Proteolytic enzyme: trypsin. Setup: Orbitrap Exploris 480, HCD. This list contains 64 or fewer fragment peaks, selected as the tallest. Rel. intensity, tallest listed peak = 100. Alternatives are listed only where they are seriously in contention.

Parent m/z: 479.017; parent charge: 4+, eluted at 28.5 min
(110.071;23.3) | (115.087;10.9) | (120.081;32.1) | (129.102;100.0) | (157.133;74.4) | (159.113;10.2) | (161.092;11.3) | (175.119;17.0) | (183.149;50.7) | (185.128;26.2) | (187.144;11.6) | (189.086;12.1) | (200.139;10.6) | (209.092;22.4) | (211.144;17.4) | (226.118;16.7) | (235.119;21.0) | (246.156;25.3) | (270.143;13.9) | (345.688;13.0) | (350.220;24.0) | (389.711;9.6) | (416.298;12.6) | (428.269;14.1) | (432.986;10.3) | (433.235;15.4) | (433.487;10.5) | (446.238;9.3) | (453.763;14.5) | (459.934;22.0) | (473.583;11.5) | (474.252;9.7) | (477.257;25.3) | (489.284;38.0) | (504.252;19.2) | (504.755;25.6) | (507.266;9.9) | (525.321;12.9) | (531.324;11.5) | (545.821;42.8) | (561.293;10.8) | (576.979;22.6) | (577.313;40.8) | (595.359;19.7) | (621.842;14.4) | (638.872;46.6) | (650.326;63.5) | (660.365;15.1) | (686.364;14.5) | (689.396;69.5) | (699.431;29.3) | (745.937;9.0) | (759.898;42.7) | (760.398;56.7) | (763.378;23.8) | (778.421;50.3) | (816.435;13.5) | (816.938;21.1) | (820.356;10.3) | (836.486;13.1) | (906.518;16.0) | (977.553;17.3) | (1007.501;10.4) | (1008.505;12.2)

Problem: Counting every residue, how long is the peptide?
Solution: Residue count: 15.

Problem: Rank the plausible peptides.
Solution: LAPIFEKYDHPLWKR
How sure: 99%

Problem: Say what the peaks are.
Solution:
immonium H 110.071
immonium F 120.081
a2 157.133
y1 175.119
b2 185.128
y5++ 350.220
y13++++ 432.986
y13++++ 13C 433.235
y13++++ 13C2 433.487
y13+++ 576.979
y13+++ 13C 577.313
y9++ 621.842
y10++ 686.364
y5 699.431
y11++ 759.898
y11++ 13C 760.398
y12++ 816.435
y12++ 13C 816.938
y6 836.486
Looks chimeric with: KWLPFCEDLRK (3+), giving y3 416.298, b3 428.269, b4 525.321, y4 531.324, y5 660.365, y6 763.378, y8 1007.501